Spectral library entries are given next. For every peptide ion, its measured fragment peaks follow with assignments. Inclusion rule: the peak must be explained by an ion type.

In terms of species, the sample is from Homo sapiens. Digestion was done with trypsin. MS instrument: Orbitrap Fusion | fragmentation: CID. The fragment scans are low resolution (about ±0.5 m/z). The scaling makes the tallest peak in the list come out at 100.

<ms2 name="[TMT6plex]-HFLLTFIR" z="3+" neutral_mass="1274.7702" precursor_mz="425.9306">
<peakList>
<ion mz="762.43" intensity="5.7" ion="y6"/>
<ion mz="740.42" intensity="8.0" ion="b4"/>
<ion mz="650.40" intensity="18.5" ion="y5 M+1"/>
<ion mz="649.28" intensity="91.6" ion="y5"/>
<ion mz="627.19" intensity="55.5" ion="b3"/>
<ion mz="537.19" intensity="13.5" ion="y4 M+1"/>
<ion mz="536.18" intensity="94.0" ion="y4"/>
<ion mz="514.33" intensity="64.7" ion="b2"/>
<ion mz="435.37" intensity="32.7" ion="y3"/>
<ion mz="419.93" intensity="100.0" ion="p-H2O³⁺"/>
<ion mz="412.28" intensity="35.2" ion="b5-H2O²⁺"/>
<ion mz="370.82" intensity="61.8" ion="b4²⁺"/>
<ion mz="368.17" intensity="3.1" ion="b1 M+1"/>
<ion mz="367.19" intensity="31.1" ion="b1"/>
<ion mz="325.24" intensity="8.7" ion="y5²⁺"/>
<ion mz="314.25" intensity="93.8" ion="b3²⁺"/>
<ion mz="288.15" intensity="8.9" ion="y2"/>
<ion mz="257.66" intensity="25.5" ion="b2²⁺"/>
<ion mz="175.07" intensity="2.0" ion="y1"/>
</peakList>
</ms2>
How sure: confident

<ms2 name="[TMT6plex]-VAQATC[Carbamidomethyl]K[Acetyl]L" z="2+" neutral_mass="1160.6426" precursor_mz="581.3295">
<peakList>
<ion mz="860.41" intensity="23.3" ion="b6"/>
<ion mz="762.27" intensity="6.5" ion="y6"/>
<ion mz="700.38" intensity="29.5" ion="b5"/>
<ion mz="634.29" intensity="10.2" ion="y5"/>
<ion mz="599.27" intensity="13.0" ion="b4"/>
<ion mz="572.31" intensity="100.0" ion="p-H2O²⁺"/>
<ion mz="563.21" intensity="93.2" ion="y4"/>
<ion mz="528.02" intensity="31.1" ion="b3"/>
<ion mz="515.72" intensity="64.4" ion="b7²⁺"/>
<ion mz="462.33" intensity="23.5" ion="y3"/>
<ion mz="400.35" intensity="9.2" ion="b2"/>
<ion mz="302.23" intensity="14.1" ion="y2"/>
</peakList>
</ms2>
How sure: confident

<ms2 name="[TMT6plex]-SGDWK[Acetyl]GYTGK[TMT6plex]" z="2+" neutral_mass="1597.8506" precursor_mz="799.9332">
<peakList>
<ion mz="1282.65" intensity="6.9" ion="y9"/>
<ion mz="1223.67" intensity="6.8" ion="b9"/>
<ion mz="1110.66" intensity="95.8" ion="y7"/>
<ion mz="1066.22" intensity="6.7" ion="b7 M+1"/>
<ion mz="1065.42" intensity="9.1" ion="b7"/>
<ion mz="1037.57" intensity="6.5" ion="a7"/>
<ion mz="924.53" intensity="23.4" ion="y6"/>
<ion mz="902.26" intensity="8.8" ion="b6"/>
<ion mz="845.37" intensity="24.0" ion="b5"/>
<ion mz="817.39" intensity="5.8" ion="a5"/>
<ion mz="790.92" intensity="41.0" ion="p-H2O²⁺"/>
<ion mz="754.47" intensity="54.3" ion="y5"/>
<ion mz="534.24" intensity="18.6" ion="y3"/>
<ion mz="489.19" intensity="100.0" ion="b3"/>
<ion mz="433.21" intensity="14.1" ion="y2"/>
<ion mz="376.23" intensity="17.4" ion="y1"/>
</peakList>
</ms2>
How sure: confident

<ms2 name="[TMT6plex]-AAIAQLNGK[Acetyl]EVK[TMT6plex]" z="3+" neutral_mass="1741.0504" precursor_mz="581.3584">
<peakList>
<ion mz="911.49" intensity="5.3" ion="b7"/>
<ion mz="831.39" intensity="4.0" ion="y5"/>
<ion mz="797.40" intensity="8.3" ion="b6"/>
<ion mz="774.32" intensity="4.5" ion="y4"/>
<ion mz="684.02" intensity="57.0" ion="b11²⁺"/>
<ion mz="675.38" intensity="25.5" ion="b11-NH3²⁺ or b11-H2O²⁺"/>
<ion mz="634.49" intensity="30.6" ion="b10²⁺"/>
<ion mz="625.80" intensity="27.3" ion="b10-NH3²⁺ or b10-H2O²⁺"/>
<ion mz="605.31" intensity="4.1" ion="y3 M+1"/>
<ion mz="604.13" intensity="30.7" ion="y3"/>
<ion mz="575.21" intensity="14.4" ion="p-H2O³⁺"/>
<ion mz="569.96" intensity="100.0" ion="b9²⁺"/>
<ion mz="485.21" intensity="10.9" ion="b3"/>
<ion mz="456.27" intensity="41.2" ion="b7²⁺"/>
<ion mz="399.21" intensity="4.1" ion="b6²⁺"/>
<ion mz="387.78" intensity="14.7" ion="y4²⁺"/>
<ion mz="377.40" intensity="5.7" ion="y1 M+1"/>
<ion mz="376.33" intensity="65.3" ion="y1"/>
</peakList>
</ms2>
How sure: confident

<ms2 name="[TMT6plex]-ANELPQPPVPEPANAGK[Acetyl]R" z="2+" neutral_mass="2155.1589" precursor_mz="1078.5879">
<peakList>
<ion mz="1612.95" intensity="11.9" ion="y15"/>
<ion mz="1499.79" intensity="68.1" ion="y14"/>
<ion mz="1483.93" intensity="7.5" ion="y14-NH3 M+1"/>
<ion mz="1482.73" intensity="7.7" ion="y14-NH3"/>
<ion mz="1403.61" intensity="11.4" ion="y13 M+1"/>
<ion mz="1402.68" intensity="26.0" ion="y13"/>
<ion mz="1401.65" intensity="17.1" ion="b11"/>
<ion mz="1274.57" intensity="76.5" ion="y12"/>
<ion mz="1257.46" intensity="10.6" ion="y12-NH3"/>
<ion mz="1177.46" intensity="10.3" ion="y11"/>
<ion mz="1175.48" intensity="25.5" ion="b9"/>
<ion mz="1158.49" intensity="8.8" ion="b9-NH3"/>
<ion mz="1058.44" intensity="18.5" ion="b8-H2O"/>
<ion mz="982.48" intensity="46.7" ion="y9 M+1"/>
<ion mz="981.48" intensity="61.8" ion="y9"/>
<ion mz="963.51" intensity="9.5" ion="y9-H2O"/>
<ion mz="883.48" intensity="51.0" ion="b6 M+1"/>
<ion mz="882.49" intensity="87.3" ion="b6"/>
<ion mz="866.43" intensity="7.5" ion="y8-H2O"/>
<ion mz="854.53" intensity="12.9" ion="a6"/>
<ion mz="756.51" intensity="16.7" ion="y7 M+1"/>
<ion mz="755.51" intensity="52.1" ion="y7"/>
<ion mz="754.49" intensity="9.0" ion="b5"/>
<ion mz="657.26" intensity="100.0" ion="b4"/>
<ion mz="637.96" intensity="12.2" ion="y12²⁺"/>
<ion mz="629.40" intensity="13.7" ion="a4"/>
<ion mz="544.55" intensity="82.6" ion="b3"/>
<ion mz="516.39" intensity="23.7" ion="a3"/>
<ion mz="415.24" intensity="12.0" ion="b2"/>
</peakList>
</ms2>
How sure: confident